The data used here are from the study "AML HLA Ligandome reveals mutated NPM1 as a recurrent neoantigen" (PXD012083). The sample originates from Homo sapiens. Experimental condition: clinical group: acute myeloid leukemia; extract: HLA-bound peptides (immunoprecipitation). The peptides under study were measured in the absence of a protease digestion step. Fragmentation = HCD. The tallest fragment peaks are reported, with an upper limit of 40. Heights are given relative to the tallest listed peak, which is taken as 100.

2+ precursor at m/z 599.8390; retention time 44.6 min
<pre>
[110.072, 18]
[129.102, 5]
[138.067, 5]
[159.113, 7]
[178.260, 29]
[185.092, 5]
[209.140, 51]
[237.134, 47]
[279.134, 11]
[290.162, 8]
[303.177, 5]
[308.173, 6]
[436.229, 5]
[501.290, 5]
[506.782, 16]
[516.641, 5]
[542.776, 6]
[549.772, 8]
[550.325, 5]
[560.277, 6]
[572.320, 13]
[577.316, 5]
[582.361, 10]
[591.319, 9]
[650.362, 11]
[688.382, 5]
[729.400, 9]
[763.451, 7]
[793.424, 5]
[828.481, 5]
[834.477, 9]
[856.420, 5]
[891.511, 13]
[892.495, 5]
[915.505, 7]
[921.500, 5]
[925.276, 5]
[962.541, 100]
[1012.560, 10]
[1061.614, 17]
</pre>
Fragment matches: 303.177 y2, 650.362 y5, 763.451 y6, 891.511 y7, 962.541 y8, 1061.614 y9, 237.134 b2, 308.173 b3, 436.229 b4, 290.162 b3-H2O, 209.140 a2, 591.319 precursor-NH3++, 110.072 H immonium
Best match: HVAQIYAIRQ (confidence 0.99)
Precursor mass error: +1.3 ppm | Backbone bonds with an ion: 6 of 9 | Source protein: Small ribosomal subunit protein uS9 (RPS16, P62249) | Position in protein: 77-86 | Organism: Homo sapiens